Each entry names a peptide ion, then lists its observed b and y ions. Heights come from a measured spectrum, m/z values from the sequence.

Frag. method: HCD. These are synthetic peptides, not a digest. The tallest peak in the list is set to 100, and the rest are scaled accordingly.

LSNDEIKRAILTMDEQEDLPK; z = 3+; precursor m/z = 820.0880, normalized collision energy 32
147.113 2 y1
201.123 100 b2
244.166 5 y2
315.166 7 b3
357.250 2 y3
472.277 32 y4
559.236 1 b5
601.319 1 y5
603.271 1 y10++
672.320 1 b6
858.420 1 y7
893.972 1 y15++
929.472 4 b16++
993.994 70 b17++
1027.553 1 b9
1129.570 43 y19++
1205.535 1 y10
1318.620 1 y11

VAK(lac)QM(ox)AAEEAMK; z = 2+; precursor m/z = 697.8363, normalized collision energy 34
147.113 100 y1
171.113 30 b2
278.153 28 y2
349.190 33 y3
371.229 73 b3
478.233 28 y4
607.276 26 y5
612.784 17 y10++
646.323 36 b5
678.313 51 y6
749.350 81 y7
896.385 56 y8
1024.444 57 y9
1224.560 20 y10

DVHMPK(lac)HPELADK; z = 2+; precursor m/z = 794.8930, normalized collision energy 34
147.113 9 y1
262.140 9 y2
333.177 9 y3
352.162 100 b3
446.261 8 y4
483.202 16 b4
553.796 2 y9++
572.266 8 b9++
664.327 4 b11++
672.356 44 y6
687.845 7 y11++
721.840 4 b12++
780.371 6 b6
809.415 13 y7
917.430 8 b7
1009.531 2 y8
1106.584 66 y9
1143.525 2 b9
1237.625 20 y10
1256.609 3 b10
1327.646 2 b11
1374.683 2 y11

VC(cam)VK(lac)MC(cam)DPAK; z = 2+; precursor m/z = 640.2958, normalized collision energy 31
147.113 78 y1
218.150 22 y2
315.203 100 y3
430.230 27 y4
590.260 1 y5
1180.516 1 y9

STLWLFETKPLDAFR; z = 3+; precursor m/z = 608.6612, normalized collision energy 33
175.119 8 y1
189.087 15 b2
302.171 4 b3
322.187 1 y2
359.698 7 y6++
393.224 21 y3
423.745 4 y7++
474.269 4 y8++
488.250 7 b4
508.251 7 y4
538.790 3 y9++
601.334 2 b5
612.325 28 y10++
621.336 5 y5
668.867 26 y11++
718.388 100 y6
761.906 22 y12++
818.448 8 y13++
846.483 14 y7
868.972 1 y14++
947.531 25 y8
1076.573 16 y9
1223.642 24 y10
1336.726 7 y11

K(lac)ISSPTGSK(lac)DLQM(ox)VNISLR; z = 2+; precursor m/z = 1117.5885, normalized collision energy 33
175.119 91 y1
288.203 15 y2
314.207 100 b2
375.235 100 y3
401.239 63 b3
488.271 14 b4
488.319 35 y4
602.362 79 y5
701.430 47 y6
848.466 26 y7
976.524 46 y8
1089.609 28 y9
1204.635 38 y10
1548.805 16 y13

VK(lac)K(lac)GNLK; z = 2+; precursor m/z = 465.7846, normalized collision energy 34
147.113 26 y1
260.197 9 y2
300.192 21 b2
374.240 9 y3
416.250 23 y6++
431.261 49 y4
500.308 7 b3
557.329 2 b4
631.377 100 y5
784.456 2 b6
831.493 73 y6

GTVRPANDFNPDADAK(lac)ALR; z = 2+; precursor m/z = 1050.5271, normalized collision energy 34
175.119 36 y1
288.203 3 y2
359.240 4 y3
414.246 29 b4
559.356 4 y4
630.393 100 y5
696.379 6 b7
745.420 5 y6
811.406 57 b8
816.457 67 y7
931.484 3 y8
958.474 6 b9
1028.537 41 y9
1072.517 25 b10
1142.580 12 y10
1284.597 59 b12
1289.648 43 y11
1404.675 6 y12
1470.661 58 b14
1541.698 9 b15
1686.808 30 y15
1812.851 4 b17
1925.935 6 b18

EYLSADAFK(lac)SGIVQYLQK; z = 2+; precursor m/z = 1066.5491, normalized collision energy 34
147.113 15 y1
275.171 33 y2
293.113 95 b2
388.255 47 y3
406.197 12 b3
493.229 8 b4
549.261 2 b9++
551.319 68 y4
564.266 2 b5
621.288 3 b11++
679.293 7 b6
679.377 58 y5
750.330 7 b7
778.446 58 y6
791.393 7 b14++
891.530 9 y7
897.399 6 b8
929.467 2 b16++
948.551 44 y8
1035.583 100 y9
1097.515 4 b9
1235.699 60 y10
1241.568 3 b11
1382.768 36 y11
1453.805 24 y12
1568.832 22 y13
1639.869 13 y14
1726.901 14 y15